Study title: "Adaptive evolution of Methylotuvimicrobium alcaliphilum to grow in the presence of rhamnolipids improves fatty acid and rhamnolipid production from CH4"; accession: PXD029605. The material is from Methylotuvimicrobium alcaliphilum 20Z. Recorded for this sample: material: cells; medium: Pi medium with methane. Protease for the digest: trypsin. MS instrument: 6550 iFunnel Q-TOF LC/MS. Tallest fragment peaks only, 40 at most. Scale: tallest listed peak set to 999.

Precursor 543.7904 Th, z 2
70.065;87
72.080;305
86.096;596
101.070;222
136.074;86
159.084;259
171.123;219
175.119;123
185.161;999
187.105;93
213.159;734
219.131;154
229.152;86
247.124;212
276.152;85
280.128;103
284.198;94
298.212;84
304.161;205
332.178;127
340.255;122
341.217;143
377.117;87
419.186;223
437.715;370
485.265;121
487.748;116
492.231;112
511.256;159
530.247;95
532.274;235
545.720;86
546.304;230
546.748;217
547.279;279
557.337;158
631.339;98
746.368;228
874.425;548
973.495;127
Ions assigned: y1 +R = 175.12 | y2 +E = 304.16 | y3 +D = 419.19 | y4 +L = 532.27 | y5 +V = 631.34 | y6 +D = 746.37 | y7 +Q = 874.43 | y7++ = 437.72 | y8 +V = 973.50 | b2 +IV = 213.16 | b3 +Q = 341.22 | a2 = 185.16 | V immonium = 72.08 | L/I immonium = 86.10 | Q immonium = 101.07
Top candidate: IVQDVLDER
How sure: confident, 99%
Next best: n/a
Modifications: none; Calculated mass: 1085.5717 Da; Error: -5.0 ppm; Matched intensity: 60%; Backbone bonds with an ion: 8 of 8; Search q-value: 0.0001; Protein match: Ribosomal silencing factor RsfS (rsfS, G4T293); Location: 9-17; Species: Methylotuvimicrobium alcaliphilum; Neutral mass: 1085.566 Da; Residues the ladder does not order: none